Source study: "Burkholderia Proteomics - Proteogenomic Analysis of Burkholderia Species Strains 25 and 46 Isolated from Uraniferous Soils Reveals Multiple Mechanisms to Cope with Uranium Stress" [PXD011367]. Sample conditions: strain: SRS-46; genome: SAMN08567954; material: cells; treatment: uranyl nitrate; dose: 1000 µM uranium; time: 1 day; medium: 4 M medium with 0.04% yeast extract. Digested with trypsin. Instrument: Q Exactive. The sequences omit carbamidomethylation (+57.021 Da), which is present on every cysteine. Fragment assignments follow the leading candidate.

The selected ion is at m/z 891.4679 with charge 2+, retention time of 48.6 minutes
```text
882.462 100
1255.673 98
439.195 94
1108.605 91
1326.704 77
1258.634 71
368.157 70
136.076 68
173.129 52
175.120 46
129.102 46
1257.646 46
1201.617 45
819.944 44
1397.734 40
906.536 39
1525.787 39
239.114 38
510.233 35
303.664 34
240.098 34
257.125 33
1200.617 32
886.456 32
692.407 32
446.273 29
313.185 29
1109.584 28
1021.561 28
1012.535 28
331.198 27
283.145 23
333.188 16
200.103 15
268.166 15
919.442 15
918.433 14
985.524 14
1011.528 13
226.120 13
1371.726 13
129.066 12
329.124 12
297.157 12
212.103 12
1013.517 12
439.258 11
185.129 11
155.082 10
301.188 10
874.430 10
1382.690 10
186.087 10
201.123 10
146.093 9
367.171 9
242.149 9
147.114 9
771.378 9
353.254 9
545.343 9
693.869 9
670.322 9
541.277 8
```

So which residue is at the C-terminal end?
Arginine (R).

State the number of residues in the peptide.
16 residues long.

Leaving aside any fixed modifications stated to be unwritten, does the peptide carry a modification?
No reportable modification.

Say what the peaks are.
y1+ +R (175.120) | y3+ +GT (333.188) | y4+ +I (446.273) | y5+ +V (545.343) | y6+ +F (692.407) | y8+ +TI (906.536) | y9+ +D (1021.561) | y10+ +S (1108.605) | y11+ +F (1255.673) | y12+ +A (1326.704) | y13+ +A (1397.734) | y14+ +Q (1525.787) | b2+ +QQ (257.125) | b2-H2O+ (239.114) | b2-NH3+ (240.098) | b3-H2O+ (367.171) | b3-NH3+ (368.157) | b4-NH3+ (439.195) | b5-NH3+ (510.233) | prec-H2O++ (882.462) | int(QA) (200.103)

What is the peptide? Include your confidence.
1. QQQAAFSDTIFVIGTR - confident

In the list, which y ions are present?
y1, y3, y4, y5, y6, y8, y9, y10, y11, y12, y13 and y14.

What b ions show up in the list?
b2.

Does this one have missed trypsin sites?
Count: 0.